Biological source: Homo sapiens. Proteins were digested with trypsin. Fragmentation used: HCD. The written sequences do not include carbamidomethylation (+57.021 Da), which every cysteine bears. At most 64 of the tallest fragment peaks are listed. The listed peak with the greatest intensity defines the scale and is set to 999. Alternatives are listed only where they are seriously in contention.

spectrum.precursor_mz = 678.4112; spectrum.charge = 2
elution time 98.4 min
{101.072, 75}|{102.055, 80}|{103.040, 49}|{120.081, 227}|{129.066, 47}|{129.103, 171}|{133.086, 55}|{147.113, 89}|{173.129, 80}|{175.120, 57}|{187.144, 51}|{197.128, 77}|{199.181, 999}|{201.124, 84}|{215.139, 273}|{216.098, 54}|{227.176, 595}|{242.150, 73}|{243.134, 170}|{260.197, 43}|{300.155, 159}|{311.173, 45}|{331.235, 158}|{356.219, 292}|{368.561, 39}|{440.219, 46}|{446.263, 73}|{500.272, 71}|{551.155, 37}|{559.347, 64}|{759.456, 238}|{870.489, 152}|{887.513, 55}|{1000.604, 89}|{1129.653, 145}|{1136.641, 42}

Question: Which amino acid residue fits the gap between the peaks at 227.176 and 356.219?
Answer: The gap is 129.043, which matches glutamate (E), residue mass 129.043.

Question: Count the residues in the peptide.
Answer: 12 residues in total.

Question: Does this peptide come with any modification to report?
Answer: None to report.

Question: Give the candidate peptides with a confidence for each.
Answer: LLEIQSLLDAIK, 99%

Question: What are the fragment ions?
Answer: y1 = 147.113, y2 = 260.197, y3 = 331.235, y4 = 446.263, y5 = 559.347, y7 = 759.456, y8 = 887.513, y9 = 1000.604, y10 = 1129.653, b2 = 227.176, b3 = 356.219, y1-H2O = 129.103, y8-NH3 = 870.489, a2 = 199.181, int(SL-CO) = 173.129, int(SL) = 201.124, int(LE-CO) = 215.139, int(QS) = 216.098, int(IQ) = 242.150, int(LE) = 243.134, int(LDA) = 300.155, imm. Q = 101.072, imm. E = 102.055

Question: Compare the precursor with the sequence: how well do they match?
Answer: We calculate m/z 678.4109, so the error is +0.5 ppm.

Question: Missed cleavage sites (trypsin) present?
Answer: It has none.